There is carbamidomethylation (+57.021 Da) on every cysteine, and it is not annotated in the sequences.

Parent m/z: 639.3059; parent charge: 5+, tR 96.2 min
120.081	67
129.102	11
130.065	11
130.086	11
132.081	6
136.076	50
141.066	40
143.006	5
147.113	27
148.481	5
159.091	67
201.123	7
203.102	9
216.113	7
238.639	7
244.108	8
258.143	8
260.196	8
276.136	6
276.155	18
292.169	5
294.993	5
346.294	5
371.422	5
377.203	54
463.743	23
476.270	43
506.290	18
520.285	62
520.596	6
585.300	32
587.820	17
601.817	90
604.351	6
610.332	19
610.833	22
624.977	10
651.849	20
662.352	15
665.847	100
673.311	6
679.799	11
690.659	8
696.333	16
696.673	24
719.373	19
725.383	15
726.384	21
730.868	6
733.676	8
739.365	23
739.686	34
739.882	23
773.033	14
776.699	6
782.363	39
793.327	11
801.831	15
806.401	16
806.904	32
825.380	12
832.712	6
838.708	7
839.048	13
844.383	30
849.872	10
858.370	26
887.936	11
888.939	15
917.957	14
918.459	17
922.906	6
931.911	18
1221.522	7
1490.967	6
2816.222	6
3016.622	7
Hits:
1. ARLEDARNLYQFLEDHDEEEGWVTEK (confidence 0.99)
Precursor mass error: +4.2 ppm | Bond coverage: 17 of 25 | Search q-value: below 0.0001 | Protein: Spectrin beta chain, non-erythrocytic 1 isoform X1 (LOC113507246, A0A7E5WZP3) | Species: Trichoplusia ni | Precursor neutral mass: 3191.493 Da
Assignments: 120.081 is imm F | 129.102 is y1-H2O+ | 130.086 is y1-NH3+ | 136.076 is imm Y | 147.113 is y1+ | 159.091 is imm W | 201.123 is VT internal | 216.113 is GW-CO internal | 238.639 is y4++ | 244.108 is GW internal | 258.143 is y2-H2O+ | 276.136 is QF internal | 276.155 is y2+ | 377.203 is y3+ | 463.743 is b8++ | 476.270 is y4+ | 520.285 is b9++ | 585.300 is b5+ | 601.817 is b10++ | 662.352 is y5+ | 665.847 is b11++ | 679.799 is y11++ | 696.333 is b17+++ | 696.673 is b17+++ isotope | 719.373 is y6+ | 730.868 is b12-NH3++ | 782.363 is b19+++ | 793.327 is y13-NH3++ | 801.831 is y13++ | 825.380 is b20+++ | 844.383 is b21+++ | 858.370 is y14++ | 917.957 is b15++ | 918.459 is b15++ isotope | 922.906 is y15-H2O++ | 931.911 is y15++ | 1221.522 is y10+

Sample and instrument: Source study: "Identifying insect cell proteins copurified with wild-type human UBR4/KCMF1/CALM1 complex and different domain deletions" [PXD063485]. The biological source of the sample is Trichoplusia ni. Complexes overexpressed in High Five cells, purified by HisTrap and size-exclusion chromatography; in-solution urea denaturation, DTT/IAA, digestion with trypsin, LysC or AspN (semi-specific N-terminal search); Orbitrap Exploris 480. Protease: trypsin. Acquisition: HCD on Orbitrap Exploris 480.